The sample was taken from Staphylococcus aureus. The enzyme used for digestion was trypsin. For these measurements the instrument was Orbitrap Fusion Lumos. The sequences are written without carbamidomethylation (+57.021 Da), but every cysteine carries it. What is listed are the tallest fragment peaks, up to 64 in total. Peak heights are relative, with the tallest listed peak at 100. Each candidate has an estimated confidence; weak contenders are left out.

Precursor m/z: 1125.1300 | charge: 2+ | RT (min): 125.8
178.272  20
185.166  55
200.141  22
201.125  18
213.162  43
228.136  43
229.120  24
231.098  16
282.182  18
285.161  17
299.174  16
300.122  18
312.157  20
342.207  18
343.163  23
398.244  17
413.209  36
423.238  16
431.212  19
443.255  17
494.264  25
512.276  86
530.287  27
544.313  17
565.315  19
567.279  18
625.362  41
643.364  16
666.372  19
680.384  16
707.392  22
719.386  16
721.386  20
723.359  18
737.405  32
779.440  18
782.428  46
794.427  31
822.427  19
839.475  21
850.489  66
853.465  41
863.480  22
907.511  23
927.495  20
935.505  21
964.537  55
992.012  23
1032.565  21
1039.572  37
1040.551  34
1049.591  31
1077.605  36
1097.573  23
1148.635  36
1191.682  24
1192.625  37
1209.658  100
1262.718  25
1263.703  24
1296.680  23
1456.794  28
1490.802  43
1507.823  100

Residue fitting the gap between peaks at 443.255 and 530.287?
Delta = 87.032; match: serine (S) (residue mass 87.032).

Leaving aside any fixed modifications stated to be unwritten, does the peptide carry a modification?
No modification to report.

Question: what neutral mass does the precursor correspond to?
The m/z less the proton mass (1.00728), all multiplied by 2, is 2248.245 Da.

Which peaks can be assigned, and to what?
544.313 is y5, 782.428 is y7 +HT, 853.465 is y8 +A, 1039.572 is y10 +SV, 1209.658 is y12 +GI, 1507.823 is y15 +NAI, 213.162 is b2 +LV, 342.207 is b3 +E, 443.255 is b4 +T, 530.287 is b5 +S, 643.364 is b6 +L, 228.136 is y2-H2O, 229.120 is y2-NH3, 343.163 is y3-NH3, 935.505 is y9-NH3, 1191.682 is y12-H2O, 1192.625 is y12-NH3, 1490.802 is y15-NH3, 512.276 is b5-H2O, 625.362 is b6-H2O, 839.475 is b8-NH3, 794.427 is b16-NH3^2+, 185.166 is a2, 201.125 is int(SL), 231.098 is int(ET), 285.161 is int(VNA), 299.174 is int(NAI), 398.244 is int(LVNA), 423.238 is int(HTAL)

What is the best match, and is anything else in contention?
LVETSLVNAIGISVAHTALNLN
Confidence: 0.99

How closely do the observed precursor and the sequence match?
The calculated m/z comes out at 1125.1286, for an error of +1.2 ppm.

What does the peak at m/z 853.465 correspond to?
Ion y8 is the peak at m/z 853.465: the last 8 residues (AHTALNLN), charge 1+.